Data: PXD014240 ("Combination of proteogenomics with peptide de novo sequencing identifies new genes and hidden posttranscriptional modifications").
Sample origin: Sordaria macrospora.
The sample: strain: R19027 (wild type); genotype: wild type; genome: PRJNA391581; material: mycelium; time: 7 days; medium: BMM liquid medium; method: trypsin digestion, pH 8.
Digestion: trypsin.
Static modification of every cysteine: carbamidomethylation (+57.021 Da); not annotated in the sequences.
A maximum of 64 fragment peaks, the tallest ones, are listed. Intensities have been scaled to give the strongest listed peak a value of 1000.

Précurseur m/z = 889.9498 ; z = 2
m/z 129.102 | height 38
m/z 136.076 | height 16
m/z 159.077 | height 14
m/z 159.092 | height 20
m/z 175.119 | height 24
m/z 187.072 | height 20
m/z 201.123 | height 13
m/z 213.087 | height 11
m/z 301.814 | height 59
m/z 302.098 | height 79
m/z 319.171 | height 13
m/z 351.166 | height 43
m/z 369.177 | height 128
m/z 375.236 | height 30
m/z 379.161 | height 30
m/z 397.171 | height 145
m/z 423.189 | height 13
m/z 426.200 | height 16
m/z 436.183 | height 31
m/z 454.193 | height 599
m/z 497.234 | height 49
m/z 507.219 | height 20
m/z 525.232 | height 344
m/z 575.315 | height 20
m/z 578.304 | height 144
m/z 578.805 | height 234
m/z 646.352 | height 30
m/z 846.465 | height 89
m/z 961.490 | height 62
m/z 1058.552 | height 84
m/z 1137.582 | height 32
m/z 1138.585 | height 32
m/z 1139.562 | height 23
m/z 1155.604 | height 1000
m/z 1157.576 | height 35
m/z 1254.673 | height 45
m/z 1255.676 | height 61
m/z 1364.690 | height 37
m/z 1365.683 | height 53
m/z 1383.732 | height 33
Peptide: [Gln->pyro-Glu]-QEGVGAVPPDSLAAESIR
Conf.: secure, 99%
PTMs: cyclisation to pyroglutamate on the N-terminus
Chemical formula: C76H123N21O28
Precursor mass error: +0.2 ppm
Bond coverage: 11 of 17
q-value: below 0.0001
Source protein: Uncharacterized protein (SMACR_06294, A0A8S9A3K9)
Organism: Sordaria macrospora
Residues whose order the peaks leave open: Q1-V4, S11-L12, A14-E15, S16-I17
Annotation: int. EG-CO 159.077, y1 175.119, int. EG 187.072, int. SL 201.123, a2 213.087, a4 369.177, y3 375.236, b4-H2O 379.161, b4 397.171, a5 426.200, b5-H2O 436.183, b5 454.193, a6 497.234, b6-H2O 507.219, b6 525.232, y5 575.315, y11²⁺ 578.304, y6 646.352, y8 846.465, y9 961.490, y10 1058.552, y11-H2O 1137.582, y11-NH3 1138.585, y11 1155.604, y12 1254.673, y12 13C 1255.676